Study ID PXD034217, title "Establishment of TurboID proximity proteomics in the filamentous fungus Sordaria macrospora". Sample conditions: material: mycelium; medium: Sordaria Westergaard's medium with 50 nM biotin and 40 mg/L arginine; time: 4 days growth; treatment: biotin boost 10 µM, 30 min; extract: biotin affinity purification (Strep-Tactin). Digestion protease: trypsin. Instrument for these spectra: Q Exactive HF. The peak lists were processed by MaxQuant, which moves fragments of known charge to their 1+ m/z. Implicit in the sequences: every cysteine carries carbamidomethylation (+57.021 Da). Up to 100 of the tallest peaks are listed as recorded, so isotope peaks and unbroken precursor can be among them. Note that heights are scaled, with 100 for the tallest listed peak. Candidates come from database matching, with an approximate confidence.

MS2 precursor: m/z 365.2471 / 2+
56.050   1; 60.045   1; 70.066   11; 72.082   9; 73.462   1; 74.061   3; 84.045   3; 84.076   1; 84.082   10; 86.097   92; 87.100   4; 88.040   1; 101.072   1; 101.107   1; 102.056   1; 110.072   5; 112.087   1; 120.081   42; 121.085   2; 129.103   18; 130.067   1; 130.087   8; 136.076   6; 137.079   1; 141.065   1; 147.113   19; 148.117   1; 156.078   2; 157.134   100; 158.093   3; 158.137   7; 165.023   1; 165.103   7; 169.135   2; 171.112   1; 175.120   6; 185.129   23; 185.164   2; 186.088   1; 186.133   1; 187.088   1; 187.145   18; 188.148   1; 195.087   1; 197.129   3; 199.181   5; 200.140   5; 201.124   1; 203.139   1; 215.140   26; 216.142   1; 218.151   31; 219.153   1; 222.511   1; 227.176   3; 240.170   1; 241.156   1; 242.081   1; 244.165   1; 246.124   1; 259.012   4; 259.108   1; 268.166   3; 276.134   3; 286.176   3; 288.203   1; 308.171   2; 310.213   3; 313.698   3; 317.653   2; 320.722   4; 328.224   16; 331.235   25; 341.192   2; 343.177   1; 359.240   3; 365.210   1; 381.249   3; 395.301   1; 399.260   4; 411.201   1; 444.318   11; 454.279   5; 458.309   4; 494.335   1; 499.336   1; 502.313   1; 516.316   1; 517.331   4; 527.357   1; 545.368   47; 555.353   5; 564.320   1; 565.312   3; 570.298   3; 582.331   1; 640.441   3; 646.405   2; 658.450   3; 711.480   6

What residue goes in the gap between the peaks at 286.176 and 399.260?
A gap of 113.084 fits leucine or isoleucine (L/I), residue mass 113.084.

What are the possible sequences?
1) ALTLLAK	0.99

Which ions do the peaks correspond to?
- 147.113: y(1)+
- 218.151: y(2)+
- 331.235: y(3)+
- 444.318: y(4)+
- 545.368: y(5)+
- 658.450: y(6)+
- 185.129: b(2)+
- 286.176: b(3)+
- 399.260: b(4)+
- 129.103: y(1)-H2O+
- 130.087: y(1)-NH3+
- 200.140: y(2)-H2O+
- 201.124: y(2)-NH3+
- 527.357: y(5)-H2O+
- 640.441: y(6)-H2O+
- 320.722: y(6)-H2O++
- 268.166: b(3)-H2O+
- 381.249: b(4)-H2O+
- 494.335: b(5)-H2O+
- 157.134: a(2)+
- 187.145: internal LT-CO
- 197.129: internal LT-H2O
- 199.181: internal LL-CO
- 215.140: internal LT
- 227.176: internal LL
- 310.213: internal LTL-H2O
- 328.224: internal LTL
- 74.061: T immonium
- 84.082: K-NH3 immonium
- 86.097: L/I immonium
- 101.107: K immonium
- 87.100: L/I immonium isotope
- 148.117: y(1)+ isotope
- 158.137: a(2)+ isotope
- 186.133: b(2)+ isotope
- 188.148: internal LT-CO isotope
- 216.142: internal LT isotope
- 219.153: y(2)+ isotope

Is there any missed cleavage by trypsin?
No missed cleavages.

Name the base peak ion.
m/z 157.134 corresponds to a(2)+, i.e. the first 2 residues (AL), charge 1+, minus CO.

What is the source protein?
non-specific serine/threonine protein kinase (SMACR_02237, A0A8S8ZFS3), residues 725 to 731.